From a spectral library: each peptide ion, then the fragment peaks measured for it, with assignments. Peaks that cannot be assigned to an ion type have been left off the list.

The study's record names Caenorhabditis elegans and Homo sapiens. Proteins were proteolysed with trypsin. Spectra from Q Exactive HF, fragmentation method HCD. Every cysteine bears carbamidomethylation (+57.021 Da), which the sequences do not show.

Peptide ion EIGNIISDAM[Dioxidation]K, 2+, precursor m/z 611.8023
[86.096,100][imm(L/I)] [102.055,9][a1] [129.102,28][y1-H2O] [130.086,11][y1-NH3] [147.112,24][y1]
[215.138,49][a2] [225.123,10][b2-H2O] [243.134,7][b2] [285.156,7][internal IGN] [310.142,14][y2]
[396.189,9][b4-H2O] [496.206,8][y4] [509.275,8][b5-H2O] [583.237,32][y5] [696.321,25][y6]
[980.464,11][y9]
Certainty: 0.90